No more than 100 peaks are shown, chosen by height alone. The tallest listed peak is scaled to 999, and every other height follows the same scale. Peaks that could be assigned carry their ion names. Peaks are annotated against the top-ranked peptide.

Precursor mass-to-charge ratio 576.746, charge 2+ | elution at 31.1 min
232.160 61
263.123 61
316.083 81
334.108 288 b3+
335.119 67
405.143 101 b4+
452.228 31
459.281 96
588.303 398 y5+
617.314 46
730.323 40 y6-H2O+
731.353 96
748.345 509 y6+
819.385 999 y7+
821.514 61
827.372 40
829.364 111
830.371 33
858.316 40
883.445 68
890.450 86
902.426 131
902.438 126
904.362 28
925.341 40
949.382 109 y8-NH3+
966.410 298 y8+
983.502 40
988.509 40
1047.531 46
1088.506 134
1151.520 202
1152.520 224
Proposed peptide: DAM(+15.99)AC(+57.02)ENIGR (highly likely)
Molecular formula: C43H73N15O18S2
Theoretical neutral mass: 1151.4699 Da
Intensity explained: 58%
Bond coverage: 4 of 9
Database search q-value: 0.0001
Source protein: Large ribosomal subunit protein uL18m (mrpl18.L, Q7T0R5)
Position in protein: 116-125
Observed mass: 1151.477 Da
Order not fixed by the main ion series: D1-A2, E6-R10

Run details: Taxon: Xenopus laevis. Experimental condition: material: chromatin immunoprecipitate from sperm nuclei replicated in egg extract; extract: formaldehyde cross-linked chromatin immunoprecipitation, in-gel tryptic digest. The proteins were cleaved with trypsin. Spectra from TripleTOF 4600.